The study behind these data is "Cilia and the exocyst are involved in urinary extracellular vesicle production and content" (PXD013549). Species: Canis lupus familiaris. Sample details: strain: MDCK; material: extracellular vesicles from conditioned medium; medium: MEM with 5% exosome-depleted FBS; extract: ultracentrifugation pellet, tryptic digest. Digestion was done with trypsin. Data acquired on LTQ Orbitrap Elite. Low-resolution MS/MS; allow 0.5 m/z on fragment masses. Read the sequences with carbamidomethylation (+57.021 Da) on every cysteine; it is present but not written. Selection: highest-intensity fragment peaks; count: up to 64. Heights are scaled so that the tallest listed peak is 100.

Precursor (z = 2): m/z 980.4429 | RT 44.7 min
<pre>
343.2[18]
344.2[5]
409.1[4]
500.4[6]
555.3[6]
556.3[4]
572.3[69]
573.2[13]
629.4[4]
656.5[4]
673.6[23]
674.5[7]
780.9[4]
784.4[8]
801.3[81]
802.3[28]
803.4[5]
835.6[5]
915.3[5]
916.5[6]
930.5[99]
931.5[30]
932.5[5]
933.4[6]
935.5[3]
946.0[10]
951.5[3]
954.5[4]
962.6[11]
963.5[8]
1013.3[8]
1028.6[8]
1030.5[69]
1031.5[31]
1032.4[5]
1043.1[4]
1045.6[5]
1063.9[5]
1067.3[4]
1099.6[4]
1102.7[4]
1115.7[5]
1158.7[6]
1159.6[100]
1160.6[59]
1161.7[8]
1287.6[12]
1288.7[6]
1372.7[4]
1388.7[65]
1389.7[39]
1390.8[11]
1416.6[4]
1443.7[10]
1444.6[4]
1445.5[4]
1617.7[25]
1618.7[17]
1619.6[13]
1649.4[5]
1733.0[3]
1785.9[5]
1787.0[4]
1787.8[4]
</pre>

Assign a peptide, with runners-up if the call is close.
RADGGDGGDGGDGAEGVTLQR, very strong

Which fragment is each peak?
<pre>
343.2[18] b3
344.2[5] unknown
409.1[4] unknown
500.4[6] y4-NH3
555.3[6] b6-NH3
556.3[4] unknown
572.3[69] b6
573.2[13] b6 M+1
629.4[4] unknown
656.5[4] y6-NH3
673.6[23] y6
674.5[7] y6 M+1
780.9[4] y17^2+
784.4[8] b9-NH3
801.3[81] b9
802.3[28] unknown
803.4[5] unknown
835.6[5] unknown
915.3[5] b11
916.5[6] unknown
930.5[99] y9
931.5[30] y9 M+1
932.5[5] unknown
933.4[6] unknown
935.5[3] unknown
946.0[10] unknown
951.5[3] unknown
954.5[4] unknown
962.6[11] unknown
963.5[8] unknown
1013.3[8] b12-NH3
1028.6[8] y10-NH3
1030.5[69] b12
1031.5[31] b12 M+1
1032.4[5] unknown
1043.1[4] unknown
1045.6[5] y10
1063.9[5] unknown
1067.3[4] unknown
1099.6[4] unknown
1102.7[4] y11
1115.7[5] unknown
1158.7[6] unknown
1159.6[100] y12
1160.6[59] y12 M+1
1161.7[8] unknown
1287.6[12] b15
1288.7[6] b15 M+1
1372.7[4] unknown
1388.7[65] y15
1389.7[39] y15 M+1
1390.8[11] unknown
1416.6[4] unknown
1443.7[10] b17
1444.6[4] b17 M+1
1445.5[4] unknown
1617.7[25] y18
1618.7[17] y18 M+1
1619.6[13] unknown
1649.4[5] unknown
1733.0[3] unknown
1785.9[5] unknown
1787.0[4] unknown
1787.8[4] unknown
</pre>

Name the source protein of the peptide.
Large neutral amino acids transporter small subunit 1 (LAT1, K0J2W9), residues 6 to 26; it is shared, with other genes numbering 2.

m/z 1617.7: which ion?
m/z 1617.7 is identified as y18, representing the last 18 residues (GGDGGDGGDGAEGVTLQR), charge 1+.

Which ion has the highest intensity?
At m/z 1159.6 the ion is y12, which denotes the last 12 residues (GGDGAEGVTLQR), charge 1+.

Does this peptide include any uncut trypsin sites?
The chain stayed uncut after R1, which makes 1.